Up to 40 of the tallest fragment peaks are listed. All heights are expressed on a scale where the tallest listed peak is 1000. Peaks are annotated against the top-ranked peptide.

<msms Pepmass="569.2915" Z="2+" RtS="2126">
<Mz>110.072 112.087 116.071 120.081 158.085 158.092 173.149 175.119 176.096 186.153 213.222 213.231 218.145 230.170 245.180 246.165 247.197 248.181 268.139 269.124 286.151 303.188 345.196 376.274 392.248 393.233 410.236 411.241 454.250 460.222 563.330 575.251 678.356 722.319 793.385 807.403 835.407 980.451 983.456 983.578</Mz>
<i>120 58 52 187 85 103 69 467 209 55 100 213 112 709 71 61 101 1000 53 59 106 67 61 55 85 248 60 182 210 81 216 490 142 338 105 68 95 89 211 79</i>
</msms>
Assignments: {"175.119": "y1 +R", "563.330": "y4 +FIQ", "678.356": "y5 +D", "793.385": "y6 +D", "345.196": "b1 +(tmt)-D", "460.222": "b2 +D", "575.251": "b3 +D", "722.319": "b4 +F", "835.407": "b5 +I", "158.092": "y1-17", "286.151": "y2-17", "807.403": "a5", "112.087": "imm(R-17)", "120.081": "imm(F)", "230.170": "intact tag"}
Peptide call: (tmt)-DDDFIQR
Probability: 99%
Competing matches: none
Molecular formula: C46[13C]4H77N12[15N]O17
Matched intensity: 47%
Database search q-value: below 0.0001
Precursor neutral mass: 1136.568 Da

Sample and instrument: Species: Synechococcus elongatus PCC 7942 = FACHB-805. Sample conditions: strain: PCC 7942; method: TMT labelling, nanoLC-MS/MS Q Exactive HF-X, HCD DDA; mixed conditions: uninduced, 2 h induced, 4 h induced degron system (3 replicates each). The protease here was trypsin.